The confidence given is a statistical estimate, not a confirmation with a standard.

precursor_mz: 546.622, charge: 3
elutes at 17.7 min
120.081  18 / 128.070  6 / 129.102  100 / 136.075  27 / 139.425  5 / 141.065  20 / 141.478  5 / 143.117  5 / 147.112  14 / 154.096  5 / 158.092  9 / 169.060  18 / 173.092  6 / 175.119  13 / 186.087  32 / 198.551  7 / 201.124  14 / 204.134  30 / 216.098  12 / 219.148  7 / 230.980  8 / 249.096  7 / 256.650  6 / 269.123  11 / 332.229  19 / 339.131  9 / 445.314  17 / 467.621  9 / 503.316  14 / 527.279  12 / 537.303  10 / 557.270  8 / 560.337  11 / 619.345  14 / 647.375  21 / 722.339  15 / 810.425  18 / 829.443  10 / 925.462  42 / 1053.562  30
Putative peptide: ANNTAIKDYSDLKGK (0.99)
Modified residues: none
Molecular formula: C70H116N20O25
Theoretical neutral mass: 1636.8420 Da
Bonds covered: 11 of 14
From protein: ABC transporter, substrate-binding protein, family 3 (HMP0721_1730, E6MI25)
Identified fragments:
129.102 y1-H2O
925.462 y8
186.087 b2
1053.562 y9
204.134 y2
136.075 immonium Y
647.375 y6
332.229 y3
169.060 b2-NH3
810.425 y7
445.314 y4
619.345 y11++
147.112 y1
527.279 y9++
216.098 int NT
560.337 y5
158.092 a2
173.092 int TA

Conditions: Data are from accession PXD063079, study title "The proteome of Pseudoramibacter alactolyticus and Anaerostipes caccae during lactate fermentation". Species listed for the study: Anaerostipes caccae and Pseudoramibacter alactolyticus. Digestion of the proteins employed trypsin. Tandem mass spectra were obtained on Q Exactive by means of HCD fragmentation.